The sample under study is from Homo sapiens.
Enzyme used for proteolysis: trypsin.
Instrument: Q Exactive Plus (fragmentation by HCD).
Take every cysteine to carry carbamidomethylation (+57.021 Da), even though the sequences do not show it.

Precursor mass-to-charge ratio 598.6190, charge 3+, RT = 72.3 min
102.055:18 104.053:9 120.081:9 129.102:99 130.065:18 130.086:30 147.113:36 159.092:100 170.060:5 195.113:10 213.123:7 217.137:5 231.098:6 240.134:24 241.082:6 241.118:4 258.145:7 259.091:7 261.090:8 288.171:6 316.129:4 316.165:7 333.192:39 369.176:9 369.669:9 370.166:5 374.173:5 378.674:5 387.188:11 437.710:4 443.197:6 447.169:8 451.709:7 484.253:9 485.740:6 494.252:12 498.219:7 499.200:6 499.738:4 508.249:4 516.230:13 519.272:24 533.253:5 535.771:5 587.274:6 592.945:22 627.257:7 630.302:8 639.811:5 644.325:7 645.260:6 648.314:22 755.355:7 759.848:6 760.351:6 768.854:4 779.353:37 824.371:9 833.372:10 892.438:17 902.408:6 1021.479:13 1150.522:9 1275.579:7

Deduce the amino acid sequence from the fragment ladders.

Precursor m/z 598.6190, charge 3+, neutral mass 1792.835 Da.

y ions in order from the C-terminus, measured from water plus a proton (19.018):
y1 147.113: +128.095 = K
y2 333.192: +186.079 = W
y3 519.272: +186.080 = W
y4 648.314: +129.042 = E
y5 779.353: +131.039 = M
y6 892.438: +113.085 = L/I
y7 1021.479: +129.041 = E
y8 1150.522: +129.043 = E
From the final y ion to the full peptide (MH+): 643.32 = a gap of unknown composition

b ions: N-terminus first, starting mass one proton (1.007):
b2 258.145: +257.138 = a gap, perhaps E + K, or R + T
b3 387.188: +129.043 = E
b4 516.230: +129.042 = E
b5 644.325: +128.095 = K
b7 902.408: +258.083 = possibly E + E
b ion 1275.579: +373.171 = a gap of unknown composition
The gap from the last b ion to the whole peptide (MH+, less water) is 500.25, which corresponds to a gap of unknown composition

These steps get as far as {257.138}EEKEELMEWWK, leaving the gaps open. L is written for L/I.

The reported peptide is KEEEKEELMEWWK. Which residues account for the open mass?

KE weighs 257.138, for the gap of 257.138.
Total: 1792.834 Da calculated, 1792.835 Da from the precursor.

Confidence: almost certain
Annotated peaks: 102.055 is imm. E; 104.053 is imm. M; 129.102 is y1-H2O; 130.086 is y1-NH3; 147.113 is y1; 159.092 is imm. W; 231.098 is int(EE-CO); 240.134 is b2-H2O; 241.082 is int(EE-H2O); 241.118 is b2-NH3; 258.145 is b2; 259.091 is int(EE); 261.090 is int(ME); 316.129 is int(EW); 316.165 is y2-NH3; 333.192 is y2; 369.176 is b3-H2O; 374.173 is int(ELM); 378.674 is b6-NH3^2+; 387.188 is b3; 443.197 is b7-NH3^2+; 447.169 is int(MEW); 451.709 is b7^2+; 498.219 is b4-H2O; 499.200 is b4-NH3; 499.738 is b8-NH3^2+; 508.249 is b8^2+; 516.230 is b4; 519.272 is y3; 592.945 is parent-NH3^3+; 630.302 is y4-H2O; 639.811 is y9^2+; 644.325 is b5; 648.314 is y4; 755.355 is b6-H2O; 759.848 is y11-H2O^2+; 760.351 is y11-H2O^2+ 13C; 768.854 is y11^2+; 779.353 is y5; 824.371 is b12^2+; 833.372 is y12^2+; 892.438 is y6; 902.408 is b7; 1021.479 is y7; 1150.522 is y8; 1275.579 is b10